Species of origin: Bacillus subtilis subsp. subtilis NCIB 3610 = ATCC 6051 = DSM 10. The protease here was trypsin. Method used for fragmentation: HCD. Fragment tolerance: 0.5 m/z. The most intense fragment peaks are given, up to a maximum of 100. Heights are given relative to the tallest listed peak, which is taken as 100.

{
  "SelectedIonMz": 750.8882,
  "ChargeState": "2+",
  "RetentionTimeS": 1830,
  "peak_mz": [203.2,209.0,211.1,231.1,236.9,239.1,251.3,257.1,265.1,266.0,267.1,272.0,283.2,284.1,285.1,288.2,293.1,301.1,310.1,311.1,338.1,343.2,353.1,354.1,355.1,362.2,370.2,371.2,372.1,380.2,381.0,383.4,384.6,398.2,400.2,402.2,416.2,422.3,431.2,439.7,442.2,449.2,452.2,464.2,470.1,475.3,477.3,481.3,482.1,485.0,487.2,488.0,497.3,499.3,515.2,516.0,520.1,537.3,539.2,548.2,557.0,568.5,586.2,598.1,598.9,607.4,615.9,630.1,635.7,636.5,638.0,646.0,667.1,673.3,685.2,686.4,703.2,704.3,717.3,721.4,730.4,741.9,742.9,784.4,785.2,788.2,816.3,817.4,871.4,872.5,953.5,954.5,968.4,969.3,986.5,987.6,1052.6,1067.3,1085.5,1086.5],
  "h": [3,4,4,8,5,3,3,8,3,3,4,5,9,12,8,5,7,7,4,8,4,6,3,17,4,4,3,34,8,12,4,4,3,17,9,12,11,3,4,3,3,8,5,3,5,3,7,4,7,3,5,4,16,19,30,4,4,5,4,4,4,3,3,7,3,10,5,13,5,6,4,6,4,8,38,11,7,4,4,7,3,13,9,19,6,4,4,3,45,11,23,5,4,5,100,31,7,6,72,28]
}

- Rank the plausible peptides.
  DDGKVDSVSVQPVR 0.99

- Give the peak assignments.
  231.1 b2
257.1 y2-NH3
288.2 b3
353.1 y3-H2O
354.1 y3-NH3
355.1 y3-NH3 isotope
371.2 y3
372.1 y3 isotope
398.2 b4-H2O
416.2 b4
481.3 y4-H2O
487.2 a5
497.3 b5-H2O
499.3 y4
515.2 b5
516.0 b5 isotope
607.4 y11++
630.1 b6
685.2 y6
686.4 y6 isotope
717.3 b7
741.9 p-H2O++
784.4 y7
785.2 y7 isotope
816.3 b8
871.4 y8
872.5 y8 isotope
968.4 y9-H2O
986.5 y9
987.6 y9 isotope
1085.5 y10
1086.5 y10 isotope

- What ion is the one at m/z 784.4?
  At m/z 784.4: y7, corresponding to the last 7 residues (VSVQPVR), charge 1+.